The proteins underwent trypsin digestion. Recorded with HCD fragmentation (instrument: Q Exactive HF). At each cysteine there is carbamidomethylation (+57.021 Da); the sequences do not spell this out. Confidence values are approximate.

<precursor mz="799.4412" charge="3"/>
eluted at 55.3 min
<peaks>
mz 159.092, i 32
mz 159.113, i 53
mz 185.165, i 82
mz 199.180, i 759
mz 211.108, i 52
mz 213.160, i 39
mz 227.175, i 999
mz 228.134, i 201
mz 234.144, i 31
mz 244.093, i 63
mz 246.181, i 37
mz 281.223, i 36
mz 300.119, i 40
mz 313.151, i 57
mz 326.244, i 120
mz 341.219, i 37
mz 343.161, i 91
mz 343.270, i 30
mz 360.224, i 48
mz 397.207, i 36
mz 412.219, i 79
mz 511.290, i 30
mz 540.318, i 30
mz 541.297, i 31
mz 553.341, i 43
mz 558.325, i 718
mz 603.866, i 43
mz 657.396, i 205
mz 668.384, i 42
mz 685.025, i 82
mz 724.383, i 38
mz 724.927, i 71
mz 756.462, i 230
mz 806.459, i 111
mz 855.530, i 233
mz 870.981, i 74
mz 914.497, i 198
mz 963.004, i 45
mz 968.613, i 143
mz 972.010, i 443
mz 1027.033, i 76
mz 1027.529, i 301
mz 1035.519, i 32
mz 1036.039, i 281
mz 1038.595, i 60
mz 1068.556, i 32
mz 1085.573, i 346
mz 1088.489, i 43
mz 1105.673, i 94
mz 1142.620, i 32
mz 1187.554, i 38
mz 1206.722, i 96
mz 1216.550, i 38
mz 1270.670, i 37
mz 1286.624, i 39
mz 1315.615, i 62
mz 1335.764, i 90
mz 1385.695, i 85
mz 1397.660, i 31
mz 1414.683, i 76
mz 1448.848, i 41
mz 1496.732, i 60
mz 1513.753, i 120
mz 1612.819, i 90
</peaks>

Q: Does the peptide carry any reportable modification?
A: No reportable modification.

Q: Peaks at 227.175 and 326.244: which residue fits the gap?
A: The residue mass of valine (V) is 99.068, which matches the gap of 99.069.

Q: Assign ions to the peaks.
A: 227.175: b2; 199.180: a2; 558.325: y5; 972.010: y17++; 1085.573: y19++; 1027.529: y18-NH3++; 1036.039: y18++; 855.530: y8; 756.462: y7; 657.396: y6; 228.134: int. VQ; 914.497: y16++; 968.613: y9; 326.244: b3; 806.459: y14++; 1206.722: y11; 1105.673: y10; 343.161: int. VQD; 1335.764: y12; 185.165: int. LV-CO; 412.219: int. VPTN; 1027.033: y18-H2O++; 870.981: y15++; 724.927: y13++; 244.093: int. QD; 313.151: int. PTN; 360.224: y3; 963.004: y17-H2O++; 603.866: y11++; 553.341: y10++; 668.384: y12++; 1448.848: y13; 213.160: int. LV; 246.181: y2; 341.219: int. LVQ; 541.297: y5-NH3; 540.318: y5-H2O

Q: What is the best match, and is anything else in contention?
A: LLVQDSEYLETHLVVVPTNVK
Match confidence: confident